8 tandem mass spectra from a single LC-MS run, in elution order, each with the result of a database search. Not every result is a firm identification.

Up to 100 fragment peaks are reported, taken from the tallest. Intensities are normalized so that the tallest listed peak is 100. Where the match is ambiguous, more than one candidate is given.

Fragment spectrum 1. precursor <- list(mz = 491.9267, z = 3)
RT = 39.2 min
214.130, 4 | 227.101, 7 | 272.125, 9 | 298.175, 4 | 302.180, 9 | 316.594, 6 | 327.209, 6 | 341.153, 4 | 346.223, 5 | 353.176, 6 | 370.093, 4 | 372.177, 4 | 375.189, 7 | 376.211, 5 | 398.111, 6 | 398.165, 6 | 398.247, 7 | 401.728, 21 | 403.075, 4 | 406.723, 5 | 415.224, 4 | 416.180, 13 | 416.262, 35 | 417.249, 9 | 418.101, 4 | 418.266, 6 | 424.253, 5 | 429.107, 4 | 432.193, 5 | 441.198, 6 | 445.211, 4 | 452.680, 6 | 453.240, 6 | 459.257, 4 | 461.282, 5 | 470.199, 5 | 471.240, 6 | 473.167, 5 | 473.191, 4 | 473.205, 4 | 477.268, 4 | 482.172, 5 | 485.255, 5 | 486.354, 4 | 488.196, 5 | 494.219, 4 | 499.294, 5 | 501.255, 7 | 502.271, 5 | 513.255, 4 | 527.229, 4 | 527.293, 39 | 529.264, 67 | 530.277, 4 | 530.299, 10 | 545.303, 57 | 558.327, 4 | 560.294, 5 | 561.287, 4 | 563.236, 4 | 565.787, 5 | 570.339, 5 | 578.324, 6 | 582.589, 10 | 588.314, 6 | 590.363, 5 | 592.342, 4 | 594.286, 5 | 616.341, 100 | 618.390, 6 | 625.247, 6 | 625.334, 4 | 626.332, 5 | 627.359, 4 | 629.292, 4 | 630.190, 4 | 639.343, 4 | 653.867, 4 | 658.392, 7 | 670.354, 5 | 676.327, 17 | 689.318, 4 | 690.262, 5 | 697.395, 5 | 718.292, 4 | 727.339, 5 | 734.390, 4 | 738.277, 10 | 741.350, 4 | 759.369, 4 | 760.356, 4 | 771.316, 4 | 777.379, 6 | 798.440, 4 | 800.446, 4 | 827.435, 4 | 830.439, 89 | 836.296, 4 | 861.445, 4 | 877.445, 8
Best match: GDKDIFT(-18.01)VAEALGR
Confidence: 0.55
Neutral mass: 1472.758 Da
Labelled peaks: 214.13 [y2-H2O], 272.13 [internal-AEA], 398.17 [b4-H2O], 416.18 [b4], 416.26 [y4], 527.29 [y5-H2O], 529.26 [b5], 545.30 [y5], 616.34 [y6], 676.33 [b6], 697.40 [y7-H2O], 741.35 [b7-H2O], 759.37 [b7], 798.44 [y8]

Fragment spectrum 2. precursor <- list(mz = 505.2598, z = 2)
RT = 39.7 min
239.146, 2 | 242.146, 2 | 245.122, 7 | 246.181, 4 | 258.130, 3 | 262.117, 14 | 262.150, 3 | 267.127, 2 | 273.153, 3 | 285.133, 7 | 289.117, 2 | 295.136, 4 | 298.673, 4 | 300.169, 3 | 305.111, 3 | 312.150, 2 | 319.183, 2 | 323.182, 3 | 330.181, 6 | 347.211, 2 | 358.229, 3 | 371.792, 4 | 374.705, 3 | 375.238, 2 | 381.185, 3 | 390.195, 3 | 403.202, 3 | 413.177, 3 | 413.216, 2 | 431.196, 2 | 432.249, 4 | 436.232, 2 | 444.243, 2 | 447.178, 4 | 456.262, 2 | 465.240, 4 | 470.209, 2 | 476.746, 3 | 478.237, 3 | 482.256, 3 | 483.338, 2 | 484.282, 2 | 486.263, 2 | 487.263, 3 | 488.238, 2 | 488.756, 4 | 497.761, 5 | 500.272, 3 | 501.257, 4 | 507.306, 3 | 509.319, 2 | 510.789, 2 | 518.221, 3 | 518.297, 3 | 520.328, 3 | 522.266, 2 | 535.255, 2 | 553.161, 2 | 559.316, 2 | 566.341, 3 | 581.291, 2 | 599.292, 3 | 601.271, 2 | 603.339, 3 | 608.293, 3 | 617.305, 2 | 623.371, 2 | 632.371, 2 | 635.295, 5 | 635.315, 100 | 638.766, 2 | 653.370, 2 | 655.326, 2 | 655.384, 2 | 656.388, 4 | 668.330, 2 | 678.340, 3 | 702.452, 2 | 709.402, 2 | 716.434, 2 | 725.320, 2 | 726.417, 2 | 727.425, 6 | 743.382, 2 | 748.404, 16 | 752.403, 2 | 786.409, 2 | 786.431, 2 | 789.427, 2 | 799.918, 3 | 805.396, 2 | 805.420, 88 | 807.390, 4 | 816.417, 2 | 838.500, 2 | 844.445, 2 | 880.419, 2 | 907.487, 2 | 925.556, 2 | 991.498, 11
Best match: GFGLMEISR
Confidence: 0.99
Calculated monoisotopic mass: 1008.5063 Da; Species: Caulobacter vibrioides; Neutral mass: 1008.505 Da; Order not shown by the fragments: M5-E6, S8-R9
Labelled peaks: 245.12 [y2-NH3], 262.12 [b3], 262.15 [y2], 374.71 [y6++], 375.24 [y3], 431.20 [internal-GLME], 476.75 [y8++], 486.26 [y4-H2O], 488.24 [b5-H2O], 617.31 [y5-H2O], 635.30 [b6], 635.32 [y5], 748.40 [y6], 805.42 [y7]

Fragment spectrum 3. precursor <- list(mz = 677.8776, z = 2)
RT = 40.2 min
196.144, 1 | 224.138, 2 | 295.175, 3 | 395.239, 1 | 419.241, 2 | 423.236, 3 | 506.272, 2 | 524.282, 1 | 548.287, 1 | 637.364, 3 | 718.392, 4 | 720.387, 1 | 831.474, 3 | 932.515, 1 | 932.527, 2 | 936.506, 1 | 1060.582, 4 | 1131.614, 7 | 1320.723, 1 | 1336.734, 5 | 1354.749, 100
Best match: unidentified
Neutral mass: 1353.741 Da

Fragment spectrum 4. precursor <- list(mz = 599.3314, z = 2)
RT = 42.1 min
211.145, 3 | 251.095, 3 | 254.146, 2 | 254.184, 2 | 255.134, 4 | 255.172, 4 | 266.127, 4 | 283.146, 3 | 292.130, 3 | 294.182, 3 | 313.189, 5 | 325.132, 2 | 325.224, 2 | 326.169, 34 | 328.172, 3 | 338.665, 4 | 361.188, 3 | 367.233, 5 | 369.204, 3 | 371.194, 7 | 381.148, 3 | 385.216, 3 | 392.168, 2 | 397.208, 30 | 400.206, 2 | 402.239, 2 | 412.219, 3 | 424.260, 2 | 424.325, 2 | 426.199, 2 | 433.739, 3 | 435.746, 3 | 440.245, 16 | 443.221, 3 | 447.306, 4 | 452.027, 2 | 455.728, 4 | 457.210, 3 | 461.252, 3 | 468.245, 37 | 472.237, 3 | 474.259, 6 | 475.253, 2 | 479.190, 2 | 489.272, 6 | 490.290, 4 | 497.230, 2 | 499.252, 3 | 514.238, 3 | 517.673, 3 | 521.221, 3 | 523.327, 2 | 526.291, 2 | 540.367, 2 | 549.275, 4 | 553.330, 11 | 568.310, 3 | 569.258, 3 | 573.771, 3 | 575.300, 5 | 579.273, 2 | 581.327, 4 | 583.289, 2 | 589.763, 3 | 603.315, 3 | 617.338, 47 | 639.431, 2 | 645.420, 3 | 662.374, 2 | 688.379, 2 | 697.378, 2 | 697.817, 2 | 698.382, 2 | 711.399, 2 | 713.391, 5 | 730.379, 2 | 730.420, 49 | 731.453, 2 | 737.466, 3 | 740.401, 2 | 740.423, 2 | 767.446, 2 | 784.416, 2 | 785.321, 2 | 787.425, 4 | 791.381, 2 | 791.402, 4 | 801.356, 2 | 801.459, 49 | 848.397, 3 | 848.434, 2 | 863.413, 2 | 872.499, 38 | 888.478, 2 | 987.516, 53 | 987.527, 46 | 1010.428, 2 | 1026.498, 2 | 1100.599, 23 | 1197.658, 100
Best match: PIDAAIQSNLR
Confidence: 0.99
Calculated monoisotopic mass: 1196.6513 Da; Species: Caulobacter vibrioides; Neutral mass: 1196.648 Da; Order not shown by the fragments: N9-R11
Labelled peaks: 211.15 [b2], 313.19 [internal-AIQ], 326.17 [b3], 371.19 [internal-IDAA], 385.22 [y3-NH3], 397.21 [b4], 402.24 [y3], 468.25 [b5], 489.27 [y4], 553.33 [a6], 581.33 [b6], 617.34 [y5], 713.39 [y6-NH3], 730.42 [y6], 784.42 [y7-NH3], 801.46 [y7], 872.50 [y8], 987.53 [y9], 1100.60 [y10], 1197.66 [prec]

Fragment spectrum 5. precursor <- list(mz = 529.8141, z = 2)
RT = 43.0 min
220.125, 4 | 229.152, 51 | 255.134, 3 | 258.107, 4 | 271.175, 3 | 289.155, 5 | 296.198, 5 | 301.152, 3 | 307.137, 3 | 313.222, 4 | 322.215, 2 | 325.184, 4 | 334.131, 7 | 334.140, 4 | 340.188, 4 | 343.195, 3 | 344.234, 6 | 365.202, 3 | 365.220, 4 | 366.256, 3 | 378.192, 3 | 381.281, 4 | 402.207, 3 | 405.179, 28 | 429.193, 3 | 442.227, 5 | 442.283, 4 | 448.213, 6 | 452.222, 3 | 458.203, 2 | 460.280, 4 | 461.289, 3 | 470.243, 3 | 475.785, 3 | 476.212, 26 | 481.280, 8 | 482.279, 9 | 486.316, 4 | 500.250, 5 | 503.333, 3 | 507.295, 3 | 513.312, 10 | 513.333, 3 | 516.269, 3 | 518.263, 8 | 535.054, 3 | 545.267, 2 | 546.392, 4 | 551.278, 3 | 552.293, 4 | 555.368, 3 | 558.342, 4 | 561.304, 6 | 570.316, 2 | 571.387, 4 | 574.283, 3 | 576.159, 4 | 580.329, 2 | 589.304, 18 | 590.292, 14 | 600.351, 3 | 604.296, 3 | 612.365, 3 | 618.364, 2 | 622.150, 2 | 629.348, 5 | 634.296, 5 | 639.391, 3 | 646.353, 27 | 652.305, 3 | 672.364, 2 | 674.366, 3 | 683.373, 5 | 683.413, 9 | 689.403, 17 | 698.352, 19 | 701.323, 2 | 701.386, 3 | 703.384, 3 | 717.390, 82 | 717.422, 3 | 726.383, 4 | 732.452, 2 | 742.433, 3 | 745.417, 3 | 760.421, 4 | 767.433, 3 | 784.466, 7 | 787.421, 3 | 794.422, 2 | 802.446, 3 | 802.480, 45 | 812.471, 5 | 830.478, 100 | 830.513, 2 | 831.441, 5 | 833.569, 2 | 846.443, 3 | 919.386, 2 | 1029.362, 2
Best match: KLAFADAIPL
Confidence: 0.30
Neutral mass: 1057.614 Da
Labelled peaks: 229.15 [y2], 258.11 [internal-ADA], 296.20 [b3-NH3], 313.22 [b3], 334.14 [internal-FAD], 442.28 [b4-H2O], 513.31 [b5-H2O], 646.35 [b6], 717.39 [b7], 802.48 [a8], 830.48 [b8]

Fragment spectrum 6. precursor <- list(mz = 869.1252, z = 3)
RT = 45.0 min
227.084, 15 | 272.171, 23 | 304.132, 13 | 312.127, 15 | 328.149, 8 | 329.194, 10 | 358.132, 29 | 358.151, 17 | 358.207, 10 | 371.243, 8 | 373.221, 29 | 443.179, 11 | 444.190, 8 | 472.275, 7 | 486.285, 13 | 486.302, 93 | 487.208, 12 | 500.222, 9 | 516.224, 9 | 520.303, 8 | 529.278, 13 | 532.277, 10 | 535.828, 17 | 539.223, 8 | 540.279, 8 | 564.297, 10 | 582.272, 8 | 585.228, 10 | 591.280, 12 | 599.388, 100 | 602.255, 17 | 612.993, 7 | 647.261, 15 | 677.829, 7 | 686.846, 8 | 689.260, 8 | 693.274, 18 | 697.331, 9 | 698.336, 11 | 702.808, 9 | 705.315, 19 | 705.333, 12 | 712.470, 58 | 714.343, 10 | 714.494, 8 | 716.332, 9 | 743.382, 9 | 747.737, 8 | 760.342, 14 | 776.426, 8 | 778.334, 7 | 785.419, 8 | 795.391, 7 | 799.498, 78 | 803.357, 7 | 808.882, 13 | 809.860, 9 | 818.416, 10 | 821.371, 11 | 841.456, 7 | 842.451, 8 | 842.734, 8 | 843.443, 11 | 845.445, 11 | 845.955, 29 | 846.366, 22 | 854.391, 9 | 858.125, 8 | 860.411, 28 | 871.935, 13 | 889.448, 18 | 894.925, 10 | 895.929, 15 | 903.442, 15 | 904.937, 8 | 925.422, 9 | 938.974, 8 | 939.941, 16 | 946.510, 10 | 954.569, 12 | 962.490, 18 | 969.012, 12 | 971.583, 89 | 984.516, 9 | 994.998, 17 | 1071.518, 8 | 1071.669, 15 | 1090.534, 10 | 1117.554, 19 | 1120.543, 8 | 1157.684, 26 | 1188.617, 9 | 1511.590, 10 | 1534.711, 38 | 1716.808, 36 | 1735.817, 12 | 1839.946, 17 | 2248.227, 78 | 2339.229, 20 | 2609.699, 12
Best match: N(+0.98)AGNPFLKPEESYSVTASLIITPR
Confidence: 0.70
Close rivals: NAGN(+0.98)PFLKPEESYSVTASLIITPR, 0.25
Species: Caulobacter vibrioides; Neutral mass: 2604.354 Da
Labelled peaks, assuming the first: 272.17 [y2], 358.13 [b4], 373.22 [y3], 443.18 [internal-PEES], 486.30 [y4], 535.83 [y10++], 585.23 [b6-NH3], 591.28 [b11-NH3++], 599.39 [y5], 602.26 [b6], 693.27 [internal-PEESYS], 697.33 [b7-H2O], 712.47 [y6], 716.33 [b13-NH3++], 799.50 [y7], 808.88 [b15-H2O++], 843.44 [b8], 894.93 [b17-H2O++], 954.57 [y9-NH3], 971.58 [y9], 995.00 [b19-H2O++], 1157.68 [y11], 1735.82 [b16], 2248.23 [y20]

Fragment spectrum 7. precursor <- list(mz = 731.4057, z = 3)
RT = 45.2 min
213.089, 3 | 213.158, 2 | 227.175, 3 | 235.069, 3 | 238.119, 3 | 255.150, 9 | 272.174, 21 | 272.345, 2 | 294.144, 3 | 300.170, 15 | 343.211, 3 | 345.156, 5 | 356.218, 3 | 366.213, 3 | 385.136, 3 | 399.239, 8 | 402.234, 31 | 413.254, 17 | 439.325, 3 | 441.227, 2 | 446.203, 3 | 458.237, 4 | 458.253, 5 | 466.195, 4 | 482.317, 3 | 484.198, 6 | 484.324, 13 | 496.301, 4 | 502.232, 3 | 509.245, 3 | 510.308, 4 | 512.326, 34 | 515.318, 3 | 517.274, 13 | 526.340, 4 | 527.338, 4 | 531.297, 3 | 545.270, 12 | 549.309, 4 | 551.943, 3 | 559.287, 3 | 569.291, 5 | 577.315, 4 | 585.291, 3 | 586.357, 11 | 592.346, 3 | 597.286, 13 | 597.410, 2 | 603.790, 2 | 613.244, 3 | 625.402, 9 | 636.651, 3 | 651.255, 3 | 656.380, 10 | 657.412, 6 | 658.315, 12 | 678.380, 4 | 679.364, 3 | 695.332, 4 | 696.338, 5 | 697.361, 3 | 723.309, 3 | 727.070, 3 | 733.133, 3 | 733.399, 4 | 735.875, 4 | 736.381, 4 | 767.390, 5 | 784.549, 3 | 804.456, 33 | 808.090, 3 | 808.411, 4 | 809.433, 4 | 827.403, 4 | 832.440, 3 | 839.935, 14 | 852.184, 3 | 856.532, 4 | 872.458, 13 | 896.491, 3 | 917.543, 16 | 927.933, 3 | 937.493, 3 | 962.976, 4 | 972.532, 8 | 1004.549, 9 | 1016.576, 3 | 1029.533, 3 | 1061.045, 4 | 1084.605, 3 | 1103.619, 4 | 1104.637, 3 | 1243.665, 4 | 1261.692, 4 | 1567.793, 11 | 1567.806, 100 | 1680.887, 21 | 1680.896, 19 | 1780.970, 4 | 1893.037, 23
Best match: WLLVLPN(+0.98)GDVLVAESNKPAR
Confidence: 0.95
Calculated monoisotopic mass: 2191.2001 Da; Species: Caulobacter vibrioides; Neutral mass: 2191.195 Da; Order not shown by the fragments: W1-L2, G8-D9, L11-V12, A13-K17, P18-R20
Labelled peaks: 272.17 [a2], 300.17 [b2], 343.21 [y3], 385.14 [internal-PN(+0.98)GD], 413.25 [b3], 439.33 [internal-LLVL], 484.32 [a4], 512.33 [b4], 592.35 [y11++], 597.29 [internal-PN(+0.98)GDVL], 597.41 [a5], 625.40 [b5], 678.38 [y13++], 735.88 [y14++], 736.38 [y14++ 13C], 832.44 [y16-NH3++], 872.46 [y8], 1084.61 [y10], 1567.81 [y15], 1680.89 [y16], 1893.04 [y18]

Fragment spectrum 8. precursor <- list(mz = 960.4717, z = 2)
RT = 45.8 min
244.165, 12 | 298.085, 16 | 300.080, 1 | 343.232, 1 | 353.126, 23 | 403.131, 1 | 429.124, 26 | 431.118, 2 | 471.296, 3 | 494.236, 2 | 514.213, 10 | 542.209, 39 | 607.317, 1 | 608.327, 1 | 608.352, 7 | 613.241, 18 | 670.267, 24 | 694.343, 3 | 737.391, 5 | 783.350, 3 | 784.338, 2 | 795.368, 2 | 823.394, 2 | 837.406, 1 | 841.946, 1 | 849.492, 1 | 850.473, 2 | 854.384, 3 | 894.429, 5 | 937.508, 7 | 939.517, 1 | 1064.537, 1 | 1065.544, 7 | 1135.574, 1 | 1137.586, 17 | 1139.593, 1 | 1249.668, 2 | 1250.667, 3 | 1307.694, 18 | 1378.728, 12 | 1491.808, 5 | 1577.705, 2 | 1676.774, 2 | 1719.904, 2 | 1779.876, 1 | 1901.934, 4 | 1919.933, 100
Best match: C(+39.99)GPMLAGLAESLEHGAVPK
Confidence: 0.75
Neutral mass: 1918.929 Da
Labelled peaks: 244.17 [y2], 298.09 [b3], 343.23 [y3], 429.12 [b4], 471.30 [y5], 514.21 [a5], 542.21 [b5], 608.35 [y6], 613.24 [b6], 670.27 [b7], 737.39 [y7], 783.35 [b8], 850.47 [y8], 854.38 [b9], 937.51 [y9], 1137.59 [y11], 1250.67 [y12], 1307.69 [y13], 1378.73 [y14], 1491.81 [y15], 1577.71 [b16], 1676.77 [b17], 1719.90 [y17], 1919.93 [prec]

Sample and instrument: Species sampled: Caulobacter vibrioides NA1000. Sample conditions: strain: NA1000; material: whole cells. Protease used: trypsin. MS instrument: timsTOF Pro.